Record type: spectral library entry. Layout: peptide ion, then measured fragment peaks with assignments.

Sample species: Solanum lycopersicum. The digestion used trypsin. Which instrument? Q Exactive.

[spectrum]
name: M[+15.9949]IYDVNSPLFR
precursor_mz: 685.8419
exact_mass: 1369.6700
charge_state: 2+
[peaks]
	110.071   169
	120.081   275 "imm F"
	129.103   310
	130.086   57
	136.075   326 "imm Y"
	143.118   47
	147.113   104
	157.097   88 "internal SP-CO"
	157.134   169
	159.091   50
	169.097   46
	169.134   426
	175.119   308 "y1"
	185.092   63 "internal SP"
	185.129   186
	186.124   69
	187.144   69
	189.087   50
	197.129   106 "b2-CH4SO"
	201.123   94
	215.138   57
	226.293   65
	226.313   49
	228.134   50
	233.132   999 "a2"
	257.123   54
	261.126   195 "b2"
	288.202   319
	345.177   52
	355.068   69
	359.030   239
	360.031   250
	361.026   65
	424.194   83 "b3"
	429.085   64
	430.096   51
	532.323   69 "y4"
	539.219   95 "b4"
	619.359   74 "y5"
	642.325   76
	646.327   57
	733.398   400 "y6"
	788.114   60
	809.399   189
	828.485   73
	832.472   311 "y7"
	885.515   276
	922.476   82
	947.498   521 "y8"
	956.568   57
	1110.558   849 "y9"
	1122.589   85
	1186.608   205
	1233.626   101
	1257.658   70
How sure: 0.99

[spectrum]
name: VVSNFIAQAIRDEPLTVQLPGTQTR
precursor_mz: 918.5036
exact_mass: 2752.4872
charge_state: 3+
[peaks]
	120.081   91 "imm F"
	171.149   316 "a2"
	173.128   18 "internal TV-CO"
	175.119   64 "y1"
	183.149   75 "internal PL-CO"
	187.108   16 "internal VS"
	199.144   186 "b2"
	201.124   59 "internal TV"
	202.081   69 "internal SN"
	211.145   52 "internal PL"
	228.135   64 "internal VQ"
	229.118   16
	242.150   19 "internal QL"
	268.166   24 "b3-H2O"
	286.177   20 "b3"
	294.181   80 "internal PLT-H2O"
	301.150   40 "internal VSN"
	301.188   17
	312.191   40 "internal PLT"
	329.182   40 "internal TVQ"
	330.177   128 "y6^2"
	349.150   123 "internal SNF"
	358.161   42
	382.212   19 "b4-H2O"
	400.220   40 "b4"
	445.209   16
	448.220   49 "internal VSNF"
	462.237   43 "internal SNFI"
	502.264   52
	519.294   18 "a5"
	529.279   18 "b5-H2O"
	530.265   16 "b5-NH3"
	544.281   18 "y5-H2O"
	547.287   122 "b5"
	561.303   40
	562.296   48 "y5"
	615.341   19
	633.355   16
	642.327   73 "y6-NH3"
	643.341   39 "b6-NH3"
	656.374   19
	659.347   999 "y6"
	694.358   31
	722.384   23 "b13^2"
	769.896   16
	770.909   18 "b14^2"
	772.431   239 "y7"
	784.395   54
	787.376   18
	855.967   63 "y15^2"
	860.464   18
	869.483   17
	878.478   44
	881.447   16
	882.465   23
	883.464   67 "y8-NH3"
	897.479   43
	900.489   391 "y8"
	912.509   67 "y16^2"
	922.482   47
	948.021   90 "y17^2"
	991.552   18 "b18^2"
	993.524   45
	994.530   59
	999.554   155 "y9"
	1004.049   23
	1007.533   18
	1012.047   117 "y18^2"
	1038.560   16 "y19-H2O^2"
	1039.562   22 "b19-NH3^2"
	1047.571   416 "y19^2"
	1077.565   46
	1082.594   23 "y10-H2O"
	1095.597   47 "y20-NH3^2"
	1096.585   18
	1100.606   197 "y10"
	1104.111   286 "y20^2"
	1177.652   83 "y21^2"
	1178.155   141 "y21^2 isotope"
	1213.670   18
	1214.694   22
	1234.678   55 "y22^2"
	1235.166   94
	1245.630   77
	1251.661   18
	1260.673   19
	1269.680   78 "y23-NH3^2"
	1278.192   404 "y23^2"
	1310.749   150 "y12"
	1322.705   37
	1334.209   21
	1344.669   18
	1415.769   42 "a13"
	1416.754   21
	1435.812   21
	1439.771   21 "y13"
	1443.756   193 "b13"
	1625.908   21 "a15"
	1653.880   40 "b15"
	1654.907   21
How sure: 0.99